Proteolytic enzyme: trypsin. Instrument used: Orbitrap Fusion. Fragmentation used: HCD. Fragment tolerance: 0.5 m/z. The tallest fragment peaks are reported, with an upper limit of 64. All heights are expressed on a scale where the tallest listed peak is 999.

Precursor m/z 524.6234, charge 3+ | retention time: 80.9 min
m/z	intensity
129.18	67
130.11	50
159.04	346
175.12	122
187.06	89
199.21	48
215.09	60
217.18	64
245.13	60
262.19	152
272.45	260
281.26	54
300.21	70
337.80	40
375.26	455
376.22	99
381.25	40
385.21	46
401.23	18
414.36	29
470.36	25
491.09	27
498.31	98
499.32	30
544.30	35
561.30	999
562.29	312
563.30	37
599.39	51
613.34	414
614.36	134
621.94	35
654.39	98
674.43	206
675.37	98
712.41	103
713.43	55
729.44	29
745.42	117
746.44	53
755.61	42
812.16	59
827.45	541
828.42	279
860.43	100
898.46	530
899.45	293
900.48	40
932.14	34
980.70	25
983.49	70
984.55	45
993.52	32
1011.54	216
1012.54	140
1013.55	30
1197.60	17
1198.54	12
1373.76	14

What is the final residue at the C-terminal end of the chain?
Arginine, symbol R.

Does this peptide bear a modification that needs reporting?
None to report.

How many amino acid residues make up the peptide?
It has 13 residues.

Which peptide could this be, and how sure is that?
* DRIIDVDALWLSR (99%)

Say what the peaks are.
175.12 = y1, 262.19 = y2, 375.26 = y3, 561.30 = y4, 281.26 = y4^2+, 674.43 = y5, 337.80 = y5^2+, 745.42 = y6, 860.43 = y7, 385.21 = b3, 498.31 = b4, 613.34 = b5, 712.41 = b6, 827.45 = b7, 414.36 = b7^2+, 898.46 = b8, 1011.54 = b9, 1197.60 = b10, 599.39 = b10^2+, 245.13 = y2-NH3, 544.30 = y4-NH3, 993.52 = b9-H2O, 470.36 = a4, 159.04 = immonium W, 376.22 = y3 isotope, 499.32 = b4 isotope, 562.29 = y4 isotope, 614.36 = b5 isotope, 675.37 = y5 isotope, 713.43 = b6 isotope, 746.44 = y6 isotope, 828.42 = b7 isotope, 899.45 = b8 isotope, 1012.54 = b9 isotope, 1198.54 = b10 isotope